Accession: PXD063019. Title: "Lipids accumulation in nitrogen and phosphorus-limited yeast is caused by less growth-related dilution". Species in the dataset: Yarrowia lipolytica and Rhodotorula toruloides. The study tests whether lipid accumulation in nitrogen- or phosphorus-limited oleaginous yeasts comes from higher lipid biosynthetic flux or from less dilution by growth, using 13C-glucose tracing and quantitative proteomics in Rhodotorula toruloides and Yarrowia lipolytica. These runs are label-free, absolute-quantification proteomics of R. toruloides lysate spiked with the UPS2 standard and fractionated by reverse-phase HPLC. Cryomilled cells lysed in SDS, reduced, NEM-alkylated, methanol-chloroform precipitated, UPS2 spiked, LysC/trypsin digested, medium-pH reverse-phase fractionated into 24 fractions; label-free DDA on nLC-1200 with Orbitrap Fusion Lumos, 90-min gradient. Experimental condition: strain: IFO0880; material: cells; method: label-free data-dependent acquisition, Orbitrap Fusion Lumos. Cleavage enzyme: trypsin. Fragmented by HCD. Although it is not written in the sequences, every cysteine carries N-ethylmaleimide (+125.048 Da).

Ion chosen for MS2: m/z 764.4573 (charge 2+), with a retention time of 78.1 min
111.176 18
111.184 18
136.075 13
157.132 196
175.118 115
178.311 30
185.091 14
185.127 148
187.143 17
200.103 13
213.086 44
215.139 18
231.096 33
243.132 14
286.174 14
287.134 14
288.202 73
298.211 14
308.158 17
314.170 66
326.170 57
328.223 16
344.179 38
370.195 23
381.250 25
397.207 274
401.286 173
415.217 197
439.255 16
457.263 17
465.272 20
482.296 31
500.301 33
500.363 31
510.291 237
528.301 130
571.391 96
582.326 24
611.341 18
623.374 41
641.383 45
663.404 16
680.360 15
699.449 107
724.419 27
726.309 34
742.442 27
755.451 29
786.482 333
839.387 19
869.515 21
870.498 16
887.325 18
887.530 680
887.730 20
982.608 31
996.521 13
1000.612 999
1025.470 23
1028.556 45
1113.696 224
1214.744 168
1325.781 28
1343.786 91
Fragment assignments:
175.118: y(1) +R
288.202: y(2) +I
401.286: y(3) +L
571.391: y(5) +AV
699.449: y(6) +Q
786.482: y(7) +S
887.530: y(8) +T
1000.612: y(9) +L
1113.696: y(10) +I
1214.744: y(11) +T
1343.786: y(12) +E
185.127: b(2) +AI
314.170: b(3) +E
415.217: b(4) +T
528.301: b(5) +I
641.383: b(6) +L
1028.556: b(10)
869.515: y(8)-H2O
870.498: y(8)-NH3
982.608: y(9)-H2O
1325.781: y(12)-H2O
397.207: b(4)-H2O
510.291: b(5)-H2O
623.374: b(6)-H2O
724.419: b(7)-H2O
157.132: a(2)
286.174: a(3)
755.451: p-H2O^2
187.143: internal TI-CO
200.103: internal QA
213.086: internal ET-H2O
215.139: internal TI
231.096: internal ET
243.132: internal IE
287.134: internal SQA
326.170: internal IET-H2O
328.223: internal TIL
344.179: internal IET
457.263: internal IETI
Match: AIETILTSQAVLIR (very strong)
Formula: C68H122N18O21
Calculated mass: 1526.9032 Da
Share of listed intensity explained: 90%
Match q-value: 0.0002
Specificity: one end was not made by the enzyme
Order not fixed by the main ion series: A1-I2